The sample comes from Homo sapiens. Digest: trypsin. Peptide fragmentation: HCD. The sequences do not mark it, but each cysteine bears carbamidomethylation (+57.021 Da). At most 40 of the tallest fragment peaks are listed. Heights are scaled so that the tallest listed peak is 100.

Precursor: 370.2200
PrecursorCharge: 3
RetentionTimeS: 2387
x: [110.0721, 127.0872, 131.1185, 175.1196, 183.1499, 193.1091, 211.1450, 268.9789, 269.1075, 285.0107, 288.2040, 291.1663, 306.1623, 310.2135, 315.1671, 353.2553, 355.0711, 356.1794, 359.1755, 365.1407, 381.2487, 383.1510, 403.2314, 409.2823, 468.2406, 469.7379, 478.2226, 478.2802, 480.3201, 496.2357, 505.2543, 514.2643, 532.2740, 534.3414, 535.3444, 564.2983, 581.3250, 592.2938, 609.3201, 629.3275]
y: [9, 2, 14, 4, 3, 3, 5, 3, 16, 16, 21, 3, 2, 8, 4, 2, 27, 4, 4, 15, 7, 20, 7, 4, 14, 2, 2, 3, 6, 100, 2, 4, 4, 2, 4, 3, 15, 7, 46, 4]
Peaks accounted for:
175.12 → y1
288.20 → y2
403.23 → y3
532.27 → y4
629.33 → y5
315.17 → y5(2+)
310.21 → b3
409.28 → b4
480.32 → b5
514.26 → y4-18
306.16 → y5-18(2+)
Best candidate: VPLVAPEDLR
Match confidence: 0.90
PTMs: none
Calculated mass: 1107.6288 Da
Cleavages seen: 7 of 9
Neutral mass: 1107.638 Da
Residues whose order the peaks leave open: V1-L3